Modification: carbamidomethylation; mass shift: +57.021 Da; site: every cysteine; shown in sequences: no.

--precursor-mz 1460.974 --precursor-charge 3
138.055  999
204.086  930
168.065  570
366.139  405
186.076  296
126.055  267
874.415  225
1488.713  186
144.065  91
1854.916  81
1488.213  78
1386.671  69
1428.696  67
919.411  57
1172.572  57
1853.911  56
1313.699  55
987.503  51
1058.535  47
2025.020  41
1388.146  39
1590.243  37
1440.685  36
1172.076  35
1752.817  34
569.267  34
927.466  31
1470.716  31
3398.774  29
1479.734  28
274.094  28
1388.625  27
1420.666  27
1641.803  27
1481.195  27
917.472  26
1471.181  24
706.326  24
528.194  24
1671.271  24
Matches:
* NISDGFDGIPDNVDAALALPAHSYSGR, glycosylated (about 1607 Da of glycan, composition uncertain), taking the precursor as the M+2 isotope peak - 0.90
Identified fragments: 569.267: y5, 706.326: y6, 874.415: y8, 987.503: y9, 1058.535: y10, 1313.699: y13, 1428.696: y14, 1641.803: y16, 1853.911: y18, 927.466: y18++, 1172.076: y23++, 919.411: b9, 138.055: HexNAc fragment oxonium, 144.065: HexNAc fragment oxonium, 168.065: HexNAc-2H2O oxonium, 186.076: HexNAc-H2O oxonium, 204.086: HexNAc oxonium, 366.139: HexHexNAc oxonium, 528.194: Hex2HexNAc oxonium, 1386.671: Y0++, 1488.213: Y1++, 1172.572: y23++ isotope, 1488.713: Y1++ isotope, 1854.916: y18 isotope

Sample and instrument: Sample: Homo sapiens. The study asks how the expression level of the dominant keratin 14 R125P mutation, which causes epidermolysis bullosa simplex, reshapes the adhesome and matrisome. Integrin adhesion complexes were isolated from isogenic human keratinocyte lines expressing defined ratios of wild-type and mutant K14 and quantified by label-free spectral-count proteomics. Proteins were proteolysed with trypsin. Instrument used: Q Exactive HF.